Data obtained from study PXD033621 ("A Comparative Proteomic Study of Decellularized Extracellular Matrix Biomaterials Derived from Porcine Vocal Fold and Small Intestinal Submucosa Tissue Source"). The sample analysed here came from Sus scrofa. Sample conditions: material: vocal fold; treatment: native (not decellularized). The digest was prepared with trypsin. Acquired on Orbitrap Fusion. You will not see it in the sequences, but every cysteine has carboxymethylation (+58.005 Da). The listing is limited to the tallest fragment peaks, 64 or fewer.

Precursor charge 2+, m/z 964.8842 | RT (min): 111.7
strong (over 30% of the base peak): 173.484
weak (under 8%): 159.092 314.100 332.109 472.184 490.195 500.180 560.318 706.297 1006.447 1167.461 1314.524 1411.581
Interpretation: ESDWPFCSDEDWNIK (highly likely)
PTMs: only the fixed ones
Chemical formula: C85H113N19O31S
Calculated monoisotopic mass: 1927.7571 Da
Error: -1.7 ppm
Matched intensity: 18%
Bond coverage: 6 of 14
Precursor neutral mass: 1927.754 Da
Order taken from the database: E1-D3, S8-D11, W12-K15
Ion assignments: 159.092 (imm. W); 314.100 (b3-18); 332.109 (b3); 500.180 (b4-18); 560.318 (y4); 706.297 (y11^2); 1006.447 (y8); 1167.461 (y9); 1314.524 (y10); 1411.581 (y11)